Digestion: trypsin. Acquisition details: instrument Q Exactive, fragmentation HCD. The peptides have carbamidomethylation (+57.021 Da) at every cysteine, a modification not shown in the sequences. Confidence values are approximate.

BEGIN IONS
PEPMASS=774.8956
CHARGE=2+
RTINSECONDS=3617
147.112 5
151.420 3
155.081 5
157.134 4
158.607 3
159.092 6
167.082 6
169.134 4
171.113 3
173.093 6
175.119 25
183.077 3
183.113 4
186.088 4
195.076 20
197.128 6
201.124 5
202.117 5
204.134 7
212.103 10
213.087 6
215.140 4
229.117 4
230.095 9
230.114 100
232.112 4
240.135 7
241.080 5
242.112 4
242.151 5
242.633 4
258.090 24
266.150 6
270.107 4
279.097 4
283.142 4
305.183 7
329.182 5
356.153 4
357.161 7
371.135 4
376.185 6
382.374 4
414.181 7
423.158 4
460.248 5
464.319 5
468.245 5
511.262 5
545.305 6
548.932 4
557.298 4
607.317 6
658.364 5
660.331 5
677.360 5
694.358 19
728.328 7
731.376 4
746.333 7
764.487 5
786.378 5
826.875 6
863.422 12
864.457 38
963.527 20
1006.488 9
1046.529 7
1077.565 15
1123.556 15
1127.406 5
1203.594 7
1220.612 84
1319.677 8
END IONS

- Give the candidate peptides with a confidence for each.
  TQVPCVGISFGIDR (99%)

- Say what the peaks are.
    169.134 internal-VP-CO
  171.113 internal-GI
  175.119 y1
  183.113 internal-IS-H2O
  197.128 internal-VP
  201.124 internal-IS
  202.117 a2
  212.103 b2-H2O
  213.087 b2-NH3
  229.117 internal-ID
  230.095 internal-PC-CO
  230.114 b2
  258.090 internal-PC
  329.182 b3
  357.161 internal-VPC
  414.181 internal-PCVG
  460.248 y4
  607.317 y5
  694.358 y6
  864.457 y8
  963.527 y9
  1123.556 y10
  1220.612 y11
  1319.677 y12

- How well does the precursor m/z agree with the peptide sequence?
  Taking 774.8956 as the calculated m/z, the error equals 0.0 ppm.

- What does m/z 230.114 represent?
  The identity of the m/z 230.114 peak is b2: the first 2 residues (TQ), charge 1+.